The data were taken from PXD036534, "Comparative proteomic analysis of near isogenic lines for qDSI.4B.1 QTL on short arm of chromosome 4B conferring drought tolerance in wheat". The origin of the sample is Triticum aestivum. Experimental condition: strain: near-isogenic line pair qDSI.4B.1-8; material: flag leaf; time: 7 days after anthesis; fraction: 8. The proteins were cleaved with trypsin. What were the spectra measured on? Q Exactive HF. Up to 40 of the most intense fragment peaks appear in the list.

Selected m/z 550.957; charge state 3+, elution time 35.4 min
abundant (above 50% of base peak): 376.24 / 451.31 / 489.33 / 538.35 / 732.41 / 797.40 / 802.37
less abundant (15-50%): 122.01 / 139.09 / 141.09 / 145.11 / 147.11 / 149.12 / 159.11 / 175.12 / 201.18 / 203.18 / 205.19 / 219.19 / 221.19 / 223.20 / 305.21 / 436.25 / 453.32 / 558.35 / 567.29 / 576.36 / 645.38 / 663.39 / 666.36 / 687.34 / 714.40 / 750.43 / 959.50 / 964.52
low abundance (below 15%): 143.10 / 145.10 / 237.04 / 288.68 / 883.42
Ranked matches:
#1 [iTRAQ8plex]-AISSSVDC[Methylthio]SK[iTRAQ8plex] (99%)
Modifications: an iTRAQ 8-plex tag on the N-terminus, methylthio (MMTS) blocking on C8 and an iTRAQ 8-plex tag on K10
Elemental formula: C54[13C]14H119N17[15N]2O23S2
Calculated monoisotopic mass: 1649.8578 Da
Intensity explained: 47%
Bonds covered: 9 of 9
Precursor neutral mass: 1649.849 Da
Termini: one end was not made by the enzyme
Identified fragments: int C[Methylthio]S at 237.04, b1 at 376.24, y1 at 451.31, b2 at 489.33, y2 at 538.35, b3-H2O at 558.35, b3 at 576.36, b4-H2O at 645.38, b4 at 663.39, y3 at 687.34, b5-H2O at 732.41, b5 at 750.43, y4 at 802.37, b7 at 964.52